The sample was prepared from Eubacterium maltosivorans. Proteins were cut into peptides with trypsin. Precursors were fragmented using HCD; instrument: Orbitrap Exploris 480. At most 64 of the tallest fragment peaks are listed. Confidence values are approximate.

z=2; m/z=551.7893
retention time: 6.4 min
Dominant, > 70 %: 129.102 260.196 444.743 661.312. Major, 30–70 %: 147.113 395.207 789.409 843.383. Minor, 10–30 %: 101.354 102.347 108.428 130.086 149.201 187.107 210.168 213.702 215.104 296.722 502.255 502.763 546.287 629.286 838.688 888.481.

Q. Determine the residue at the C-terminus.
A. K, lysine.

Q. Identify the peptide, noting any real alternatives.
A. VDVKDNGDLK
Est. probability: 99%
Alternative assignments: nothing close

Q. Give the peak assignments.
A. y1-H2O 129.102; y1-NH3 130.086; y1 147.113; a2 187.107; b2 215.104; y2 260.196; y7 2+ 395.207; y8 2+ 444.743; y9 2+ 502.255; y5 546.287; y6 661.312; y7 789.409; b8 843.383; y8 888.481

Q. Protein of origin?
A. 4Fe-4S dicluster domain-containing protein (CPZ25_018335, A0A4P9CC56), residues 41 to 50.